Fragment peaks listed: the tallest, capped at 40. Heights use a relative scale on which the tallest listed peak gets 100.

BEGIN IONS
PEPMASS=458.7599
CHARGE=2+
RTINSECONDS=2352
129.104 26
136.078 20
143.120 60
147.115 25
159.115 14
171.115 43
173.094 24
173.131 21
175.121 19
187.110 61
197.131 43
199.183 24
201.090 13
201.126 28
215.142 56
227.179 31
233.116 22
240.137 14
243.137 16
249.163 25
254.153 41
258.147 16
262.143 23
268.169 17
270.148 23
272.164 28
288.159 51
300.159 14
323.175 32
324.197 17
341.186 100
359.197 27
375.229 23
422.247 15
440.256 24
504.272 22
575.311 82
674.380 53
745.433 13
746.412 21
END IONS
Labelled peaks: y1 +K 147.115; y2 +D 262.143; y3 +L 375.229; y4 +E 504.272; y5 +A 575.311; y5++ 288.159; y6 +V 674.380; b2 +EI 243.137; y1-H2O 129.104; b3-H2O 324.197; a2 215.142; int. VAE 300.159
Best hit: EIVAELDK (prob. 99%)
Monoisotopic mass: 915.4913 Da
Precursor mass error: +15.2 ppm
Share of listed intensity explained: 33%
Bonds covered: 6 of 7
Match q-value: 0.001
Organism: Carnobacterium maltaromaticum
Measured neutral mass: 915.505 Da
Stretches of unproven order: E1-I2

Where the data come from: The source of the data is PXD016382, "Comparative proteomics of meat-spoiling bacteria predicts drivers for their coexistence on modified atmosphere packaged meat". Conditions of this sample: material: bacterial cells; medium: meat simulation medium; time: exponential growth phase. Protein digestion was performed with trypsin. Note that the data were acquired on Q Exactive HF-X with HCD fragmentation.